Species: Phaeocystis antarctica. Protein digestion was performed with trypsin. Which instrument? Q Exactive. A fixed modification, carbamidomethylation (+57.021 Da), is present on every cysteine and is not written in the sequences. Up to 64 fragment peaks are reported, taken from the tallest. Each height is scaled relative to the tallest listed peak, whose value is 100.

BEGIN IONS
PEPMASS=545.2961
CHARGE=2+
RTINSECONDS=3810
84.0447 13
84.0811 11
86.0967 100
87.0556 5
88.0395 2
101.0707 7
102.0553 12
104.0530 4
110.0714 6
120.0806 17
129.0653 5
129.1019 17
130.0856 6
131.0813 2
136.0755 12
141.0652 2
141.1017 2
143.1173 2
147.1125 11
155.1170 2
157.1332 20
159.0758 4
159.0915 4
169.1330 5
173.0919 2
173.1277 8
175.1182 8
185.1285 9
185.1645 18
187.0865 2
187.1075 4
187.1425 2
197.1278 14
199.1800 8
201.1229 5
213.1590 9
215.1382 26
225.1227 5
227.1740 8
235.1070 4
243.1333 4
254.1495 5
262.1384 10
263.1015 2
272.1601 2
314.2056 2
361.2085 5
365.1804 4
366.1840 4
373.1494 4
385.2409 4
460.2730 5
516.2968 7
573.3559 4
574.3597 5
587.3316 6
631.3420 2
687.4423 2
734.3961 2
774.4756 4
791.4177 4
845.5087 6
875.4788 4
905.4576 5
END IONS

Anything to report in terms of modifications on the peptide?
No reportable modification.

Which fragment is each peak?
175.1182 y1 +R, 516.2968 y4 +PIM, 587.3316 y5 +A, 734.3961 y6 +F, 791.4177 y7 +G, 905.4576 y8 +N, 185.1285 b2 +AL, 157.1332 a2, 86.0967 imm. L/I, 87.0556 imm. N, 104.0530 imm. M, 120.0806 imm. F

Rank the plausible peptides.
ALNGFAPIMR (0.99)

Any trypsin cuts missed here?
Missed sites: 0.

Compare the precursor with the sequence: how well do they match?
Expected m/z 545.2973; deviation -2.2 ppm.

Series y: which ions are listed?
y1, y4, y5, y6, y7 and y8.